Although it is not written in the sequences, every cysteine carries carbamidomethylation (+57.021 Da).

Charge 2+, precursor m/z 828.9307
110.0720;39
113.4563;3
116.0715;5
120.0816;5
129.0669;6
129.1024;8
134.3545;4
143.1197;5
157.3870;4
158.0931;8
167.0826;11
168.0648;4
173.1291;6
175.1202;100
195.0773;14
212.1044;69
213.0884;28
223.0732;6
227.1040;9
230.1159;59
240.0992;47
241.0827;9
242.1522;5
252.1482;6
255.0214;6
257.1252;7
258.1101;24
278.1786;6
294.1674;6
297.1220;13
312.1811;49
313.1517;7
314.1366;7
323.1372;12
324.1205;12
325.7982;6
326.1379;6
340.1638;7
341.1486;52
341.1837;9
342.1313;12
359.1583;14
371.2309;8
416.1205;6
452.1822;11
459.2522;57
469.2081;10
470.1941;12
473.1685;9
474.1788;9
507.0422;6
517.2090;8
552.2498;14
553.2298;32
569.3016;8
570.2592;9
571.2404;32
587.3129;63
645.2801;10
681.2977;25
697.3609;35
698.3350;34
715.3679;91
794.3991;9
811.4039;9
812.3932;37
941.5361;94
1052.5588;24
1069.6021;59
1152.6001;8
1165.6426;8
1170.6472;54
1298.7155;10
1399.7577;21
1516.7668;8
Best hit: QETQTQLLQQFHR
Posterior probability: 99%
Also possible: none
Mods: none | Molecular formula: C71H113N23O23 | Bonds covered: 10 of 12 | Source protein: Matrix metalloproteinase-26 (MMP26, Q9NRE1) | Protein positions: 51-63 | Protein's organism: Homo sapiens | Measured neutral mass: 1655.847 Da
Identified fragments:
H immonium	110.0720
F immonium	120.0816
y1-NH3	158.0931
y1	175.1202
a2	230.1159
b2-H2O	240.0992
b2-NH3	241.0827
internal-QL	242.1522
internal-QQ	257.1252
b2	258.1101
y2-H2O	294.1674
y2	312.1811
b3-H2O	341.1486
b3-NH3	342.1313
b3	359.1583
y3	459.2522
b4-H2O	469.2081
b4-NH3	470.1941
y4-H2O	569.3016
b5-H2O	570.2592
b5-NH3	571.2404
y4	587.3129
y5-NH3	698.3350
y5	715.3679
b7-H2O	811.4039
b7-NH3	812.3932
y7	941.5361
y8-NH3	1052.5588
y8	1069.6021
y9	1170.6472
y10	1298.7155
y11	1399.7577

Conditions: Biological source: Homo sapiens. Acquired with HCD fragmentation.